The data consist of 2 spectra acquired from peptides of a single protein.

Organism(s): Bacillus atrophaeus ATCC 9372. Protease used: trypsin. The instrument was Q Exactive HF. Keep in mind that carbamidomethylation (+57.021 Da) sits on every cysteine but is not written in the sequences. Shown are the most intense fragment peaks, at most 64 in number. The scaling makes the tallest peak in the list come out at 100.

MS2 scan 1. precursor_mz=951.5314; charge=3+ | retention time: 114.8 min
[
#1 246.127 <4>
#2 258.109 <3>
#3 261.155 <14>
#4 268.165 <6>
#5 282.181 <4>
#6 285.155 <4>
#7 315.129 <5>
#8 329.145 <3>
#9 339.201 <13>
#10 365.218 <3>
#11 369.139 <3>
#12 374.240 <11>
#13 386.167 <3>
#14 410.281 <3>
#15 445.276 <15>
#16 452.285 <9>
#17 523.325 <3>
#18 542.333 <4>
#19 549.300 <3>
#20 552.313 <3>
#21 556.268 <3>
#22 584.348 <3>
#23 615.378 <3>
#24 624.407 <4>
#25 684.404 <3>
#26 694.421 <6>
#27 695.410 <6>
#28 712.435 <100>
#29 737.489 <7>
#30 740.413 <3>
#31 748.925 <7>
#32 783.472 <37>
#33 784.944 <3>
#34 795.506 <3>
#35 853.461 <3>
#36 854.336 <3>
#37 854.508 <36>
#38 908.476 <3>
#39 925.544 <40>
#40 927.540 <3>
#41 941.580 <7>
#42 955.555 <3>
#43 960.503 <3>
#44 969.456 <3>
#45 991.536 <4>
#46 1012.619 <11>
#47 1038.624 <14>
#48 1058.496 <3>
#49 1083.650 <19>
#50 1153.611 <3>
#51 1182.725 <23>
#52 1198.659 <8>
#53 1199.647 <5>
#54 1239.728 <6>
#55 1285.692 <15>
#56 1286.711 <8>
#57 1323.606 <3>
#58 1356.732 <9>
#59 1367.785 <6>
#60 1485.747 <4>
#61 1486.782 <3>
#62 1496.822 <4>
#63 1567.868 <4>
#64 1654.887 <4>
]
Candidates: {"KPLATILGFAAVGQEASCLAAAPGLAINK": "firm"}
Peak annotations: 258.109: int. QE, 261.155: y2, 268.165: int. PGL, 282.181: int. PLA, 285.155: int. VGQ, 315.129: int. GQE, 329.145: int. QEA, 339.201: int. APGL, 374.240: y3, 386.167: int. GQEA, 410.281: b4, 445.276: y4, 452.285: int. PGLAI, 542.333: b11^2, 615.378: y6, 624.407: b6, 684.404: b14^2, 695.410: y7-NH3, 712.435: y7, 737.489: b7, 740.413: b15-NH3^2, 748.925: b15^2, 783.472: y8, 854.508: y9, 925.544: y10, 941.580: b9, 991.536: b20-NH3^2, 1012.619: b10, 1038.624: y11, 1083.650: b11, 1182.725: b12, 1198.659: y12, 1239.728: b13, 1285.692: y13, 1356.732: y14, 1367.785: b14, 1567.868: b16

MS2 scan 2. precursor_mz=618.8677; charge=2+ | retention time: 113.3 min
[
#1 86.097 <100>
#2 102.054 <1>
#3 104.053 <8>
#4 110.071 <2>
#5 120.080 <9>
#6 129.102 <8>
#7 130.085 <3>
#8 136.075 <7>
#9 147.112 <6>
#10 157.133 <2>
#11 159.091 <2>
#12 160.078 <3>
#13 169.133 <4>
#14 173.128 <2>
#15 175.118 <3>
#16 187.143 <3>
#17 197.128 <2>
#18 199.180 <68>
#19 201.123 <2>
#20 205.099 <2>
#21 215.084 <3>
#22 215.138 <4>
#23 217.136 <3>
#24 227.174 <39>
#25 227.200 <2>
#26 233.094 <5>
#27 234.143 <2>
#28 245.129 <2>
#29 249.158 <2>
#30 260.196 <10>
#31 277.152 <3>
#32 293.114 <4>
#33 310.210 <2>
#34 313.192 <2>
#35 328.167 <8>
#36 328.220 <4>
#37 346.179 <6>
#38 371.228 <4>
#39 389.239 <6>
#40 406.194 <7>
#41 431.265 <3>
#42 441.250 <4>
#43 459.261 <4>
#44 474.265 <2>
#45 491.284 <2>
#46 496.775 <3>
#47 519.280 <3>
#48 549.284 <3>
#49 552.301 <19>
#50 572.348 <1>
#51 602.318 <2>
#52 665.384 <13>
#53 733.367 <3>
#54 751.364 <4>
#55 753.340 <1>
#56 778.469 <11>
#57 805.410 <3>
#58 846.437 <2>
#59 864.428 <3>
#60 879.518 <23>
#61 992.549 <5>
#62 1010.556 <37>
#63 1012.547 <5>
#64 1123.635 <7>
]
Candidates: {"ILMTLIYELK": "firm"}
Peak annotations: 86.097: L/I immonium, 102.054: E immonium, 104.053: M immonium, 129.102: y1-H2O, 130.085: y1-NH3, 136.075: Y immonium, 147.112: y1, 187.143: int. TL-CO, 197.128: int. TL-H2O, 199.180: a2, 205.099: int. MT-CO, 215.084: int. MT-H2O, 215.138: int. TL, 217.136: int. LM-CO, 227.174: b2, 233.094: int. MT, 245.129: int. LM, 249.158: int. IY-CO, 260.196: y2, 277.152: int. IY, 293.114: int. YE, 310.210: int. TLI-H2O, 328.167: int. LMT-H2O, 328.220: int. TLI, 346.179: int. LMT, 371.228: y3-H2O, 389.239: y3, 406.194: int. IYE, 431.265: a4, 441.250: b4-H2O, 459.261: b4, 491.284: int. TLIY, 496.775: y8-H2O^2, 519.280: int. LIYE, 552.301: y4, 572.348: b5, 665.384: y5, 778.469: y6, 879.518: y7, 992.549: y8-H2O, 1010.556: y8, 1123.635: y9

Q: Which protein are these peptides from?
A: acetyl-CoA C-acetyltransferase (BATR1942_10390, A0ABM5LYN8).

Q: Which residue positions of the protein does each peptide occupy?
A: KPLATILGFAAVGQEASCLAAAPGLAINK (271-299), ILMTLIYELK (358-367).

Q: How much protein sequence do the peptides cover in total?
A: 39 of the 393 residues, or 10%.